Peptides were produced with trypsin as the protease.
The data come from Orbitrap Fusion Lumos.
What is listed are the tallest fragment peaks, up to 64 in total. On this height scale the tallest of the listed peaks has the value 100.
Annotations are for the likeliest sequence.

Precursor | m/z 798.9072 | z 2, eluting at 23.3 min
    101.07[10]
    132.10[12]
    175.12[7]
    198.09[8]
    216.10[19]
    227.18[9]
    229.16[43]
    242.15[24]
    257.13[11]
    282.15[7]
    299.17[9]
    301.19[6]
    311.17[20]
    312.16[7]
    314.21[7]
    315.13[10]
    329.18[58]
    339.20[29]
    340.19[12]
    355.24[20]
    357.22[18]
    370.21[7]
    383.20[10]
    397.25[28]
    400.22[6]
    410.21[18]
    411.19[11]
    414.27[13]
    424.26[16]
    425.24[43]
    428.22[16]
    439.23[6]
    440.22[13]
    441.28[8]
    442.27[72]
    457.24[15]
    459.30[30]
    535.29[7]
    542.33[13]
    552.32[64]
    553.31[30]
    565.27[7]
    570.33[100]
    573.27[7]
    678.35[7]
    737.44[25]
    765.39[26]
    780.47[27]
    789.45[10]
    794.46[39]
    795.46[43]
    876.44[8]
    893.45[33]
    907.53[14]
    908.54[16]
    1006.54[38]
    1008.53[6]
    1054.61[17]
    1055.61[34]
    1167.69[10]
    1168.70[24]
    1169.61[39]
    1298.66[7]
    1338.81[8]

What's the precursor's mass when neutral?
Subtract 1.00728 from the m/z and multiply the result by 2: 1595.800 Da.

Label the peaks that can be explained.
175.12 (y1), 565.27 (y4), 765.39 (y6), 383.20 (y6^2), 893.45 (y7), 1006.54 (y8), 1169.61 (y9), 428.22 (b4), 282.15 (b3-H2O), 410.21 (b4-H2O), 411.19 (b4-NH3), 573.27 (b5-H2O), 400.22 (a4), 101.07 (Q immonium)

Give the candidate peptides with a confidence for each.
EGLQYLQSLNFER 0.99

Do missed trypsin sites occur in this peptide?
There are none.